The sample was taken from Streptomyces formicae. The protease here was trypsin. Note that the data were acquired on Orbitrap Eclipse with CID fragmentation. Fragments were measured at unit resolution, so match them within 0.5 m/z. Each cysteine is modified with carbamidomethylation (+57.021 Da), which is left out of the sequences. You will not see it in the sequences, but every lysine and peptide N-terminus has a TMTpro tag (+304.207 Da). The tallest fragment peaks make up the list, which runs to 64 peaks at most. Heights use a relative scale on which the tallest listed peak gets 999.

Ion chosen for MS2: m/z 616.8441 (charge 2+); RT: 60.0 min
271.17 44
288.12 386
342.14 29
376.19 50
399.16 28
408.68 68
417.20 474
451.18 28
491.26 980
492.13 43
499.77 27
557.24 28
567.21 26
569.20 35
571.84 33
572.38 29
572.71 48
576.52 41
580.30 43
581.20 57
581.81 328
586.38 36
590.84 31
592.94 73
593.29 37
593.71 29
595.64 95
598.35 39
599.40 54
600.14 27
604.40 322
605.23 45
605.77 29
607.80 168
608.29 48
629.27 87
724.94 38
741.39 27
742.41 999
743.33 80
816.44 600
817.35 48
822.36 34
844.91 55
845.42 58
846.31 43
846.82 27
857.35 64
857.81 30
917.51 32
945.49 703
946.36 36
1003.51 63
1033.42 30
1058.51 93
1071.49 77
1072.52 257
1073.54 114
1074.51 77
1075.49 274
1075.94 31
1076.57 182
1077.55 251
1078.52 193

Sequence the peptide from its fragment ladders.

Precursor m/z = 616.8441, charge = 2+, neutral mass = 1231.674 Da.

From the C-terminus, the y series, with water plus one proton (19.018) as its origin:
y2 288.12: +269.10 = a gap that could be L/I + R
y3 417.20: +129.08 = E
y5 629.27: +212.07 = a gap that could be D + P, or L/I + V
y6 742.41: +113.14 = L/I
y7 857.35: +114.94 = D
From the last y ion to the intact peptide (MH+): 375.33 = A with the terminal +304.21

The b-ion series, read from the N-terminus, with a start of 1.007 (one proton):
b1 376.19: +375.18 = A with the terminal +304.21
b2 491.26: +115.07 = D
b3 604.40: +113.14 = L/I
b5 816.44: +212.04 = a gap that could be D + P, or L/I + V
b6 945.49: +129.05 = E
b7 1058.51: +113.02 = L/I
From the last b ion up to MH+ less water: 156.16 = R

Partial sequence: ADL[gap 212.04]ELR. L stands for leucine or isoleucine, which have the same mass.

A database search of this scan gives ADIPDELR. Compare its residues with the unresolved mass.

PD accounts for the 212.04 gap (calc. 212.080).
Calculated mass 1231.673 Da; observed 1231.674 Da.

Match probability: 99%
What each peak is: 271.17: y2-17, 288.12: y2, 376.19: b1, 399.16: y3-18, 417.20: y3, 491.26: b2, 492.13: b2 isotope, 586.38: b3-18, 604.40: b3, 605.23: b3 isotope, 607.80: parent-18^2, 629.27: y5, 742.41: y6, 743.33: y6 isotope, 816.44: b5, 817.35: b5 isotope, 857.35: y7, 917.51: a6, 945.49: b6, 946.36: b6 isotope, 1058.51: b7